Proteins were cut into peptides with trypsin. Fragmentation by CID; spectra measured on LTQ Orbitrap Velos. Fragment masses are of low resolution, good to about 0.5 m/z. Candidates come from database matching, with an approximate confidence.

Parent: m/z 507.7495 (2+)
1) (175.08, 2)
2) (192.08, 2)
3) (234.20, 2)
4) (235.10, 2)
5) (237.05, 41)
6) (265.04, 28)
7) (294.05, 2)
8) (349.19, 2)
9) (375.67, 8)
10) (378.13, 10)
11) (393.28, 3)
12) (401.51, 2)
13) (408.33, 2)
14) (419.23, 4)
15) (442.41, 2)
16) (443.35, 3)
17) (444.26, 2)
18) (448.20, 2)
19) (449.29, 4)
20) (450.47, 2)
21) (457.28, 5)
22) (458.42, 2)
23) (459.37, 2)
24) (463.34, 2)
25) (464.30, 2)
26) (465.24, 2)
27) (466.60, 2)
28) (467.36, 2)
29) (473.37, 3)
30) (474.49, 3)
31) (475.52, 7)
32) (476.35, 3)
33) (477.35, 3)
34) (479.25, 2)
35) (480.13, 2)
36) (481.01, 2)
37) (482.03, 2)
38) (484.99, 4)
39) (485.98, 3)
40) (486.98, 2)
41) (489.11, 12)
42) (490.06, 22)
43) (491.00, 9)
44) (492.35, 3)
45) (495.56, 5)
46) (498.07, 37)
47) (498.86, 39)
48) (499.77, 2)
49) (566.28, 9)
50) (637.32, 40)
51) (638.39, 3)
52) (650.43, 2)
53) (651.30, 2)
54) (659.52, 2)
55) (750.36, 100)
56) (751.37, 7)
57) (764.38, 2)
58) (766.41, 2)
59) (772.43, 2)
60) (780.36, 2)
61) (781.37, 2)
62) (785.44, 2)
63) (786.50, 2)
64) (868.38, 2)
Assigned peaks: {"y2+": 234.20, "y4+": 419.23, "y5+": 566.28, "y6+": 637.32, "y7+": 750.36, "y7++": 375.67, "y8++": 457.28, "b2+": 265.04, "b3+": 378.13, "b4+": 449.29, "b7+": 781.37, "b8+": 868.38, "a2+": 237.05, "parent-H2O++": 498.86, "y6+ 13C": 638.39, "y7+ 13C": 751.37}
First choice: TYLAM(+15.99)NASK
Confidence: 0.99
Other possibilities: n/a
Mods: oxidation on M5
Theoretical neutral mass: 1013.4852 Da
Bond coverage: 7 of 8
Measured neutral mass: 1013.484 Da
Order not shown by the fragments: N6-A7